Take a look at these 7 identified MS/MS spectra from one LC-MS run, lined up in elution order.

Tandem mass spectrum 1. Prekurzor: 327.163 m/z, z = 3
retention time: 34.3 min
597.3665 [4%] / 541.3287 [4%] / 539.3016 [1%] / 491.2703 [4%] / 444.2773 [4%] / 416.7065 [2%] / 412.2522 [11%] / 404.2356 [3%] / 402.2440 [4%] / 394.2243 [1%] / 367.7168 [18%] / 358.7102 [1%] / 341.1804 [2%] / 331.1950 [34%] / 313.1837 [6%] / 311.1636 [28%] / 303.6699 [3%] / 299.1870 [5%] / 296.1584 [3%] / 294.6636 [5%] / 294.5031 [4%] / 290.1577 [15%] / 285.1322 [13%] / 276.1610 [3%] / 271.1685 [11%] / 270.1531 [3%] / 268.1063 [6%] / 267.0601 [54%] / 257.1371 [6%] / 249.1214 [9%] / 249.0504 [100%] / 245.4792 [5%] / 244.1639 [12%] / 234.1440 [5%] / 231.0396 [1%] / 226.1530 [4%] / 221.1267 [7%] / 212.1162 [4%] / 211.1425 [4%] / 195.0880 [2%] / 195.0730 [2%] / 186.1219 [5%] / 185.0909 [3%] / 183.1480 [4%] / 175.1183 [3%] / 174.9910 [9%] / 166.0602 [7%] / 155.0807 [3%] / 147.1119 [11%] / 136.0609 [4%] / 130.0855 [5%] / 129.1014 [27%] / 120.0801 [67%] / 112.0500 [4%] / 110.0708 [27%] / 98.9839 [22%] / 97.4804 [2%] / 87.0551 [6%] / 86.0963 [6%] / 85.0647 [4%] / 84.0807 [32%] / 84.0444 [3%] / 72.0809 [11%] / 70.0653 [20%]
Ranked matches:
1. FHGKVS(+79.97)PK, probability 99%
Peak identities: 147.11 (y1) | 244.16 (y2) | 416.71 (y7 2+) | 285.13 (b2) | 129.10 (y1-H2O) | 130.09 (y1-NH3) | 226.15 (y2-H2O) | 313.18 (y3-H3PO4) | 412.25 (y4-H3PO4) | 597.37 (y6-H3PO4) | 299.19 (y6-H3PO4 2+) | 367.72 (y7-H3PO4 2+) | 276.16 (b5-H2O 2+) | 257.14 (a2) | 294.50 (prec-H3PO4 3+) | 70.07 (imm P) | 72.08 (imm V) | 84.08 (imm K-NH3) | 110.07 (imm H) | 120.08 (imm F)

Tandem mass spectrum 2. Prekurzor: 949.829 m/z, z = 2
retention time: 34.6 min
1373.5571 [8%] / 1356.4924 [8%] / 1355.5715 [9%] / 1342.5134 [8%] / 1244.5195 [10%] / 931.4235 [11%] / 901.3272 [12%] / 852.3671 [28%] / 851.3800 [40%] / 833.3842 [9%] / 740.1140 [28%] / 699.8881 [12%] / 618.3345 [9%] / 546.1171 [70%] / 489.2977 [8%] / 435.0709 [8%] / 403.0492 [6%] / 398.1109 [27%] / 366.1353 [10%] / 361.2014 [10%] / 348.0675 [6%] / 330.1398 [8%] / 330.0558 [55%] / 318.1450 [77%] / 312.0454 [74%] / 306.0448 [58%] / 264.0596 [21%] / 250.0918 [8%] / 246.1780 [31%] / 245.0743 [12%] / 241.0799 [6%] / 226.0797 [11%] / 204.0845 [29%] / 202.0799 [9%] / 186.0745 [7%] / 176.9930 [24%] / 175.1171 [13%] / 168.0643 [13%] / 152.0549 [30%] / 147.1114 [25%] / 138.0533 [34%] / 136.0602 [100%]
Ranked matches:
1. NSQEDS(+79.97)EDS(+79.97)EEKDVK, probability 90%
Peak identities: 147.11 (y1) | 246.18 (y2) | 361.20 (y3) | 489.30 (y4) | 618.33 (y5) | 202.08 (b2) | 330.14 (b3) | 931.42 (y8-H3PO4)

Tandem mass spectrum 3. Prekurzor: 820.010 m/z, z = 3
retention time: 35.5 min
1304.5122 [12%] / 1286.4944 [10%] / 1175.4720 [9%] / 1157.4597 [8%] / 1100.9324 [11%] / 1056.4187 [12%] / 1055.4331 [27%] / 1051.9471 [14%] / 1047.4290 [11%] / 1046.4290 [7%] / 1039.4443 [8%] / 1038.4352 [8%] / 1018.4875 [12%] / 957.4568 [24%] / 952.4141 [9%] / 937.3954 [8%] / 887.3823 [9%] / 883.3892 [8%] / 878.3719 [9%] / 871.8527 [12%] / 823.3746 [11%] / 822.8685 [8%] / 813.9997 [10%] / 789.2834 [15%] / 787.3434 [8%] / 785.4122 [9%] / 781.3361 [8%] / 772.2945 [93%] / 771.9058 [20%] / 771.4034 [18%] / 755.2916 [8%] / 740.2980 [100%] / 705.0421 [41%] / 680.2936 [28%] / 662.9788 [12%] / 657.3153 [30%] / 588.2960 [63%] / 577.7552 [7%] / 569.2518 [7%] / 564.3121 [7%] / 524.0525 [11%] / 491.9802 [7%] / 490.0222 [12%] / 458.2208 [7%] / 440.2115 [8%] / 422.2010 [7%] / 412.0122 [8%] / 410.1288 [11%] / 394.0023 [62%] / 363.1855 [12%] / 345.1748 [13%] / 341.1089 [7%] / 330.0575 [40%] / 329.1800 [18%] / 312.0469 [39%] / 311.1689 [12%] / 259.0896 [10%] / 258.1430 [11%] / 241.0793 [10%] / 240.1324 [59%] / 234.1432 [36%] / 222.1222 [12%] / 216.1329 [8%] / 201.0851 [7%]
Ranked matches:
1. EKAEEEGGSEEEVGDKS(+79.97)PQESK, probability 99%
Peak identities: 234.14 (y2) | 363.19 (y3) | 588.30 (y5) | 755.29 (y6) | 883.39 (y7) | 1055.43 (y9) | 577.76 (y10 2+) | 871.85 (y16 2+) | 1100.93 (y20 2+) | 258.14 (b2) | 329.18 (b3) | 458.22 (b4) | 1046.43 (b10) | 1175.47 (b11) | 1304.51 (b12) | 216.13 (y2-H2O) | 345.17 (y3-H2O) | 657.32 (y6-H3PO4) | 785.41 (y7-H3PO4) | 957.46 (y9-H3PO4) | 822.87 (y16-H3PO4 2+) | 887.38 (y17-H3PO4 2+) | 1056.42 (y19-H2O 2+) | 1051.95 (y20-H3PO4 2+) | 240.13 (b2-H2O) | 311.17 (b3-H2O) | 440.21 (b4-H2O) | 569.25 (b5-H2O) | 1157.46 (b11-H2O) | 1286.49 (b12-H2O) | 787.34 (prec-H3PO4 3+) | 814.00 (prec-H2O 3+) | 201.09 (AE internal) | 241.08 (EE-H2O internal) | 259.09 (EE internal) | 823.37 (y16-H3PO4 2+ isotope)

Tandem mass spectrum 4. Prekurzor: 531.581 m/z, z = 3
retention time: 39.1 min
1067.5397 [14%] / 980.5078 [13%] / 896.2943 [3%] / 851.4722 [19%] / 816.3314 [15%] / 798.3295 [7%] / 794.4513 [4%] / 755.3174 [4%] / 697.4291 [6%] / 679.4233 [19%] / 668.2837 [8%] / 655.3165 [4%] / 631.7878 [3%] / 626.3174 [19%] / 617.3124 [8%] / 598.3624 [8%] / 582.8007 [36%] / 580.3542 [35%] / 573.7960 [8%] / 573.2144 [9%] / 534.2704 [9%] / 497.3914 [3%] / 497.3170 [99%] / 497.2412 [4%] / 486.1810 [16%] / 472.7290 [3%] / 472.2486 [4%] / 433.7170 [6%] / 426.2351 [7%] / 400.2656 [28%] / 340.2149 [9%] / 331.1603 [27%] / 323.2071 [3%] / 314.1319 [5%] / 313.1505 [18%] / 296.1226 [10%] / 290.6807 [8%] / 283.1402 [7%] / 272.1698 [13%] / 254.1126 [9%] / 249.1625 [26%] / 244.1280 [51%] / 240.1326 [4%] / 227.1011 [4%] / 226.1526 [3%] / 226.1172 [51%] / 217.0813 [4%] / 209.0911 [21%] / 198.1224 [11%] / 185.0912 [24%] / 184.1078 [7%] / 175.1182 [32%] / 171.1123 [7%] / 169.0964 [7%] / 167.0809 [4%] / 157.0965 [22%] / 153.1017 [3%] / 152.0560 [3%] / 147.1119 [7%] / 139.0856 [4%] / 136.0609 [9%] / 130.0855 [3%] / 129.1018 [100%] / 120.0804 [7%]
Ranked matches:
1. DKSPSEGDVT(+79.97)PPKR, probability 99%
Peak identities: 175.12 (y1) | 400.27 (y3) | 497.32 (y4) | 249.16 (y4 2+) | 631.79 (y11 2+) | 244.13 (b2) | 331.16 (b3) | 816.33 (b8) | 580.35 (y5-H3PO4) | 290.68 (y5-H3PO4 2+) | 679.42 (y6-H3PO4) | 340.21 (y6-H3PO4 2+) | 794.45 (y7-H3PO4) | 851.47 (y8-H3PO4) | 426.24 (y8-H3PO4 2+) | 980.51 (y9-H3PO4) | 1067.54 (y10-H3PO4) | 534.27 (y10-H3PO4 2+) | 582.80 (y11-H3PO4 2+) | 626.32 (y12-H3PO4 2+) | 226.12 (b2-H2O) | 227.10 (b2-NH3) | 313.15 (b3-H2O) | 314.13 (b3-NH3) | 798.33 (b8-H2O) | 157.10 (SP-CO internal) | 167.08 (SP-H2O internal) | 185.09 (SP internal) | 217.08 (SE internal) | 226.15 (PK internal) | 323.21 (PPK internal) | 486.18 (PSEGD internal)

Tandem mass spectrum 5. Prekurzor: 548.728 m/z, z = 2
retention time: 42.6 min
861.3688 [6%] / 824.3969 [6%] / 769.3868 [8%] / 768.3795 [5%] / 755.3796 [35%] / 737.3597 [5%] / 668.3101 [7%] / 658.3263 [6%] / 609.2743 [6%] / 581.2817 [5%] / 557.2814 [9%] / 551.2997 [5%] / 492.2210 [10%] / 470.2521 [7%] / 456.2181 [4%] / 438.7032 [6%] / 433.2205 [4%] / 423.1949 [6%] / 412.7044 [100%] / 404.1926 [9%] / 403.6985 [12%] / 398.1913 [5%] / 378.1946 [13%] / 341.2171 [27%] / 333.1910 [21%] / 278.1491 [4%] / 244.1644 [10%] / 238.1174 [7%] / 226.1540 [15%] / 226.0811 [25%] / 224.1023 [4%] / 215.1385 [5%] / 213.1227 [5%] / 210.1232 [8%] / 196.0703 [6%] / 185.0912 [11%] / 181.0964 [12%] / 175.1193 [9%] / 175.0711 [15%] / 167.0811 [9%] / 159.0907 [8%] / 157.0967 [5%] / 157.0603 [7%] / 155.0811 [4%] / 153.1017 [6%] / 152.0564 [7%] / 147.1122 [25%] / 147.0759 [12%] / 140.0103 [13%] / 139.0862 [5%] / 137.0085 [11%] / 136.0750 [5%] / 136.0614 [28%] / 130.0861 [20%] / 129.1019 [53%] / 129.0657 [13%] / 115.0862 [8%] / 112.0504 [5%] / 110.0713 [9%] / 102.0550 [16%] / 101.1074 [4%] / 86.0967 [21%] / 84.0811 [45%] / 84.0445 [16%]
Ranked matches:
1. SSS(+79.97)PTSHWK, probability 99%
Peak identities: 147.11 (y1) | 333.19 (y2) | 470.25 (y3) | 557.28 (y4) | 658.33 (y5) | 755.38 (y6) | 378.19 (y6 2+) | 175.07 (b2) | 129.10 (y1-H2O) | 130.09 (y1-NH3) | 824.40 (y7-H3PO4) | 412.70 (y7-H3PO4 2+) | 456.22 (y8-H3PO4 2+) | 157.06 (b2-H2O) | 147.08 (a2) | 423.19 (PTSH internal) | 609.27 (PTSHW internal) | 84.08 (imm K-NH3) | 101.11 (imm K) | 110.07 (imm H) | 159.09 (imm W)

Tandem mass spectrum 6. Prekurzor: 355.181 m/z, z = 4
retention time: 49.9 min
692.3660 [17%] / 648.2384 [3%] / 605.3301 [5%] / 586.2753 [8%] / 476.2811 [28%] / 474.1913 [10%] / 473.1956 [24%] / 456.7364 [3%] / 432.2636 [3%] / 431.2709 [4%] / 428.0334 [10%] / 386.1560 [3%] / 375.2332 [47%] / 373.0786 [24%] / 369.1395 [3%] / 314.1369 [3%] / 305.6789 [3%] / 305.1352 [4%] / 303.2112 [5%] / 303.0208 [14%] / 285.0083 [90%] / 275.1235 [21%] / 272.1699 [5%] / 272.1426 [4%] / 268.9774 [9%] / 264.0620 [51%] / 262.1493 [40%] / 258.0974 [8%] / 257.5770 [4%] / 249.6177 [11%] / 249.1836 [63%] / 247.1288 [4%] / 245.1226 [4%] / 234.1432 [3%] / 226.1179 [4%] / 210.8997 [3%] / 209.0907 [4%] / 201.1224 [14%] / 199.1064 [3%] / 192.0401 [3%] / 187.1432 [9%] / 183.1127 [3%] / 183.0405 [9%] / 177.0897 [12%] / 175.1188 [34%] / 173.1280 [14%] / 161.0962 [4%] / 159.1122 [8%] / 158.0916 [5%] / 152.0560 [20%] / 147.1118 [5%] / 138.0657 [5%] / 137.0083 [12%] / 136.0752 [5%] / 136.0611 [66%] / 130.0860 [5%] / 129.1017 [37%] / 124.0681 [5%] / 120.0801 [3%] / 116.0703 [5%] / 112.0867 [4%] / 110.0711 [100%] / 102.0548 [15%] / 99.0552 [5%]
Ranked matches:
1. HHGGHTVSSSQKR, probability 99%
Peak identities: 175.12 (y1) | 303.21 (y2) | 431.27 (y3) | 605.33 (y5) | 692.37 (y6) | 275.12 (b2) | 138.07 (b2 2+) | 314.14 (b6 2+) | 158.09 (y1-NH3) | 305.14 (b6-H2O 2+) | 247.13 (a2) | 110.07 (imm H) | 112.09 (imm R-NH3)

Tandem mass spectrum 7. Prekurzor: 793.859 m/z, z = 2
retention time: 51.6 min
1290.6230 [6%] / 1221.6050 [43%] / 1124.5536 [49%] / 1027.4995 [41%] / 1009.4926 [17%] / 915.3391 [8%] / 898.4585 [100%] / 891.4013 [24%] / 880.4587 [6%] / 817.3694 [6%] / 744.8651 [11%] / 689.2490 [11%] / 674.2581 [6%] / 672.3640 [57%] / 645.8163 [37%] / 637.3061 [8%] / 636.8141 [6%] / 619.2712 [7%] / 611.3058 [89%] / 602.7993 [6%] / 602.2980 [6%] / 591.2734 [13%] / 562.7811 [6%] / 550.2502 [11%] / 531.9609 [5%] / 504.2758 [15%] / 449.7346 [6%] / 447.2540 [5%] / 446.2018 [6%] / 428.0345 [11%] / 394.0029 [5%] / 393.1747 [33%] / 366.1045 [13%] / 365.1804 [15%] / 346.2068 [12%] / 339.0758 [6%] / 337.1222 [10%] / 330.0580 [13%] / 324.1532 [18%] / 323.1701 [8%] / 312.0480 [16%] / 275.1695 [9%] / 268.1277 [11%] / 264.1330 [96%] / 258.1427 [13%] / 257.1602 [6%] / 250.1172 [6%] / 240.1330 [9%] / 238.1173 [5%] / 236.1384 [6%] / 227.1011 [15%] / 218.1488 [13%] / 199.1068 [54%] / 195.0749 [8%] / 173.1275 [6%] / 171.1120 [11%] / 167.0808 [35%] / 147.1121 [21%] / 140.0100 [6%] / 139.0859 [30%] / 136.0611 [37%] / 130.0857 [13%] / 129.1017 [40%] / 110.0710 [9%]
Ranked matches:
1. TPS(+79.97)PPEPEPAGTAQK, probability 99%
Peak identities: 147.11 (y1) | 275.17 (y2) | 346.21 (y3) | 447.25 (y4) | 504.28 (y5) | 672.36 (y7) | 898.46 (y9) | 449.73 (y9 2+) | 1027.50 (y10) | 1124.55 (y11) | 562.78 (y11 2+) | 1221.61 (y12) | 611.31 (y12 2+) | 199.11 (b2) | 366.10 (b3) | 689.25 (b6) | 915.34 (b8) | 129.10 (y1-H2O) | 130.09 (y1-NH3) | 257.16 (y2-H2O) | 258.14 (y2-NH3) | 1009.49 (y10-H2O) | 602.30 (y12-H2O 2+) | 1290.62 (y13-H3PO4) | 645.82 (y13-H3PO4 2+) | 268.13 (b3-H3PO4) | 365.18 (b4-H3PO4) | 591.27 (b6-H3PO4) | 817.37 (b8-H3PO4) | 171.11 (a2) | 744.87 (prec-H3PO4 2+) | 227.10 (PE internal) | 324.15 (PPE internal) | 550.25 (PPEPE internal) | 602.80 (y12-H2O 2+ isotope)

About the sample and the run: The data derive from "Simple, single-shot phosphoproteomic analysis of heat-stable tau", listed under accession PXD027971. Organisms in this study: Macaca mulatta and Rattus norvegicus. Proteolysis was carried out with trypsin. Acquisition instrument: Q Exactive.